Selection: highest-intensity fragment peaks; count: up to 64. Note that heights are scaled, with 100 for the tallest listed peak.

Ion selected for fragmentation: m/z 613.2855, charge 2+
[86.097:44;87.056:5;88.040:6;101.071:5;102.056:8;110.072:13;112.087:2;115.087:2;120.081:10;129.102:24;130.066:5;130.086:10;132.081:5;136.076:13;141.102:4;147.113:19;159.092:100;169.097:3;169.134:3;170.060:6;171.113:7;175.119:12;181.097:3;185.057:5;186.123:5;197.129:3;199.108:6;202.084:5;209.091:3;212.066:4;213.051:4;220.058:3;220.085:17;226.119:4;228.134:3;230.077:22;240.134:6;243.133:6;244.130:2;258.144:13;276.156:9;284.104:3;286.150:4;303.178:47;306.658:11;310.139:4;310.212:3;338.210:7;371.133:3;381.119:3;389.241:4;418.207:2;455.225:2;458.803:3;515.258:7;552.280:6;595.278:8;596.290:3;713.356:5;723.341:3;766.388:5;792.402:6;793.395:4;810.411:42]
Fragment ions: 87.056: immonium N, 88.040: a_1, 101.071: immonium Q, 112.087: immonium R-NH3, 159.092: immonium W, 171.113: int(PT-CO), 175.119: y_1, 181.097: int(PT-H2O), 199.108: int(PT), 202.084: a_2, 212.066: b_2-H2O, 213.051: b_2-NH3, 230.077: b_2, 286.150: y_2-NH3, 303.178: y_2, 306.658: y_5(2+), 310.139: int(PPD), 418.207: y_3, 515.258: y_4, 595.278: y_5-NH3, 713.356: y_6, 792.402: y_7-H2O, 810.411: y_7
Candidates, best first:
- DNWPTPPDQR (0.99)
Mods: none | Formula: C53H76N16O18 | Monoisotopic mass: 1224.5523 Da | Precursor error: +3.3 ppm | Backbone bonds with an ion: 8 of 9 | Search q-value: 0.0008 | Species: Plasmodium falciparum | Neutral mass: 1224.556 Da

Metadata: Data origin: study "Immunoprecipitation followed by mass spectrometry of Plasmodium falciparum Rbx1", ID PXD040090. Species: Plasmodium falciparum 3D7. Interaction partners of the Plasmodium falciparum RING-box protein Rbx1 were identified by Myc-Trap immunoprecipitation from parasites episomally expressing myc-tagged PfRbx1. Wild type D10 parasites processed the same way served as the control, with three experiments each. Sample conditions: genotype: episomal PfRbx1-myc expression; treatment: Myc-Trap immunoprecipitation; extract: anti-Myc immunoprecipitate eluate. Digestion protease: trypsin. Which instrument and fragmentation? Q Exactive HF and HCD.